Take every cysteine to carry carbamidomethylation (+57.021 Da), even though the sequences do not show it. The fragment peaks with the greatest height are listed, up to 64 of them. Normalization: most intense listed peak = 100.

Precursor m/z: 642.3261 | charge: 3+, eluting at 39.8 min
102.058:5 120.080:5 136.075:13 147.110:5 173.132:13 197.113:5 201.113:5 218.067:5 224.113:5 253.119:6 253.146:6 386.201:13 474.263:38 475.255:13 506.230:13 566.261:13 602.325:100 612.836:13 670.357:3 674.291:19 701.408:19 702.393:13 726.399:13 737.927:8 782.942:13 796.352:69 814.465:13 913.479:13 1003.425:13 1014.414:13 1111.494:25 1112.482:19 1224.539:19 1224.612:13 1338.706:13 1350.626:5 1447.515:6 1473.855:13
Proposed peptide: YPFSATEISDLVQGLER, probability 0.90
Molecular formula: C86H133N21O29 | Mass error: -0.7 ppm | Matched intensity: 44% | Backbone bonds with an ion: 5 of 16 | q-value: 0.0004 | Measured neutral mass: 1923.956 Da | Residues whose order the peaks leave open: Y1-A5, T6-E7, I8-D10, L11-V12, G14-R17
Fragment assignments:
imm(F) 120.08
imm(Y) 136.08
y4 474.26
b5 566.26
y5 602.33
b7 796.35
b10 1111.49

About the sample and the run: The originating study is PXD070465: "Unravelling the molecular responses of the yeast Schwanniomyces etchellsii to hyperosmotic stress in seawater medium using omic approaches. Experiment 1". The sample: organism: Schwanniomyces etchellsii; strain: CECT 11406; material: yeast cells. For digestion, trypsin was used. Data were collected on TripleTOF 6600+.